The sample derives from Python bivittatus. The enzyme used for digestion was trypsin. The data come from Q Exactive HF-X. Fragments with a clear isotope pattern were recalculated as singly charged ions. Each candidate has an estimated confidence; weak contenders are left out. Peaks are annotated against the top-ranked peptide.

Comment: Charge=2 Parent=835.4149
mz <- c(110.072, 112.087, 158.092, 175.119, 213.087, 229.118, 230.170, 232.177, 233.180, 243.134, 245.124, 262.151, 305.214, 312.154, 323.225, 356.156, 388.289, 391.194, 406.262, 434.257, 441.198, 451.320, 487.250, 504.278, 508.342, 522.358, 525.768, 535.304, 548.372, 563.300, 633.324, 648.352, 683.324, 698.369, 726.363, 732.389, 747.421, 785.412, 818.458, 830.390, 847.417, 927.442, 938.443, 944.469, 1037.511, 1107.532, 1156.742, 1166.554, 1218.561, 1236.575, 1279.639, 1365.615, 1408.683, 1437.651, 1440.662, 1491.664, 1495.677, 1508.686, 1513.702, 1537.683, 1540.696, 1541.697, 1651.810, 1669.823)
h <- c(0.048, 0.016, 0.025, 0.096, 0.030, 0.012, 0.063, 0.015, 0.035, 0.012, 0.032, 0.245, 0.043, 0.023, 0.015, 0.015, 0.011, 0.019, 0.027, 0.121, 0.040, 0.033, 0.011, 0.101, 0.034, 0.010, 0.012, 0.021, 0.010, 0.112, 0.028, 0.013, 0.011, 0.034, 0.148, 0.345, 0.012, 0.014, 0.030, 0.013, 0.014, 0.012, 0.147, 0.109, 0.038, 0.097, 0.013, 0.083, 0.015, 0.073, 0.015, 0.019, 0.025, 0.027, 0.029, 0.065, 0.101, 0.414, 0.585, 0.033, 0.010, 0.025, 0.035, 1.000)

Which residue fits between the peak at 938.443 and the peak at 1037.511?
The spacing of 99.068 matches valine (V), whose residue mass is 99.068.

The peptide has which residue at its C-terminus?
R = arginine.

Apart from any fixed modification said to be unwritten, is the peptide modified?
Yes. The peptide carries the following: a TMTpro tag on the N-terminus.

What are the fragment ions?
1669.823	precursor
732.389	y6
262.151	y2
726.363	b3
938.443	b5
434.257	b1
563.300	b2
944.469	y8
504.278	y4
1107.532	y9
175.119	y1
1166.554	b7
1236.575	y10
305.214	tag ion
441.198	PDVE internal
1037.511	b6
698.369	a3
245.124	y2-NH3
213.087	PD internal
633.324	y5
406.262	a1
158.092	y1-NH3
1408.683	b9
312.154	PDV internal
535.304	a2
391.194	y3
112.087	Imm-R-NH3
1279.639	b8
1218.561	y10-H2O
847.417	y7
830.390	y7-NH3
927.442	y8-NH3
229.118	VE internal
243.134	EI internal
683.324	PDVEIE internal
487.250	y4-NH3

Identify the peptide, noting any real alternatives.
(tmtpro)-EEYPDVEIESR
Probability correct: 99%

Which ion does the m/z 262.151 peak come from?
The peak at m/z 262.151 is assigned to y2, which represents the last 2 residues (SR), charge 1+.

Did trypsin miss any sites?
Missed sites: 0.